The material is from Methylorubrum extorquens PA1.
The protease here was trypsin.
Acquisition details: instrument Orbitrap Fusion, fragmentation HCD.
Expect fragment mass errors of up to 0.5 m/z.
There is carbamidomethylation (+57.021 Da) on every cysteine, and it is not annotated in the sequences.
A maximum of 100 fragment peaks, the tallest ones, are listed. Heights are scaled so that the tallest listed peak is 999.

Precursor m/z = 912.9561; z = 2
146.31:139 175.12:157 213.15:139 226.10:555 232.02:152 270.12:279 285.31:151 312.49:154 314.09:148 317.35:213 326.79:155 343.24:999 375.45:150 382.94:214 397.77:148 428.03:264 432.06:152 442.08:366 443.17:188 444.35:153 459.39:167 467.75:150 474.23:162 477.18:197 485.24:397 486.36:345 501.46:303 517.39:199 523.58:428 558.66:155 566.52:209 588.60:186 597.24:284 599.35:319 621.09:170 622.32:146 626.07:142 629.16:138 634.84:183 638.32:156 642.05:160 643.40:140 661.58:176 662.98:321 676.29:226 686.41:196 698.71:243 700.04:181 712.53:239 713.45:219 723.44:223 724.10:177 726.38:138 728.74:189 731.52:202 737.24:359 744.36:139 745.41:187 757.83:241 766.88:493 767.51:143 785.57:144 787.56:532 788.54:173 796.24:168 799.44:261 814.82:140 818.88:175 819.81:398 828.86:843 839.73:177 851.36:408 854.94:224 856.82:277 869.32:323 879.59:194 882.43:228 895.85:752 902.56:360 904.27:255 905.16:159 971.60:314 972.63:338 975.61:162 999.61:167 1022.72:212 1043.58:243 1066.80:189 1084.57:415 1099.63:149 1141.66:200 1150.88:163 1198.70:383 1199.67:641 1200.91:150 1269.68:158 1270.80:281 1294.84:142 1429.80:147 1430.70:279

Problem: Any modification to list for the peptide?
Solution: Nope.

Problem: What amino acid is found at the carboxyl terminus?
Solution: Arginine (R).

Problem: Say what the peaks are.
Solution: y3 343.24, y8 787.56, y11 1084.57, y13 1198.70, a6 599.35, y10 971.60, parent-H2O++ 904.27, b8-H2O 723.44, y12 1141.66, y8 M+1 788.54, y14 1269.68, y1 175.12, y15 1429.80

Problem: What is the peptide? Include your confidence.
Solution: LGPQCAGGLALSANGDPAR (99%)

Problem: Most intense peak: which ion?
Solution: What appears at m/z 343.24 is y3, namely the last 3 residues (PAR), charge 1+.

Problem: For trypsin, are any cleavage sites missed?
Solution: No missed sites.